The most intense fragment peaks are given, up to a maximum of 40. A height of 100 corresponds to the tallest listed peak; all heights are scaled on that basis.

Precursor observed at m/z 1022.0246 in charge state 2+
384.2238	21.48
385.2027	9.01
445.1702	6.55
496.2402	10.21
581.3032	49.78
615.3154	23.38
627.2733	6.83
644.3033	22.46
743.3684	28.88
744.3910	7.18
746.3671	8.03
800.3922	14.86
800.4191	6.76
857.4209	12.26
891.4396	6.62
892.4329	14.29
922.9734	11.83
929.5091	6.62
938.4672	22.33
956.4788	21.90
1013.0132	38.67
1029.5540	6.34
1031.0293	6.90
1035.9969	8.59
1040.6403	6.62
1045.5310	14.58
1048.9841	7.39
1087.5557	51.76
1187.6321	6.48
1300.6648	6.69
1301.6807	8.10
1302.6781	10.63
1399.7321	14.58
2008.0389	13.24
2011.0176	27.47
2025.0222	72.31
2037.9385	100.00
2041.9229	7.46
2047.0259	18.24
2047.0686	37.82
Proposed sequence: QAALEMVGGVPVFYPEAHK
Confidence in the match: very likely, 90%
Modified residues: none | Molecular formula: C94H143N23O26S | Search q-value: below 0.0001 | From protein: DUF2987 domain-containing protein (CCNA_02338, A0A0H3C8T8) | Location: 186-204 | Measured neutral mass: 2042.035 Da | Residues whose order the peaks leave open: Q1-L4, E5-M6, P11-V12, F13-Y14, P15-K19
Ion assignments:
b4 384.22
b5-NH3 496.24
y5 581.30
b6-NH3 627.27
b6 644.30
b7 743.37
b8 800.39
b9 857.42
y7 891.44
b10-H2O 938.47
b10 956.48
parent-H2O^2+ 1013.01
y9 1087.56
y12 1300.66
y13 1399.73

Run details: The sample was prepared from Caulobacter vibrioides NA1000. Sample details: strain: NA1000; material: whole cells. For digestion, trypsin was used. For these measurements the instrument was timsTOF Pro.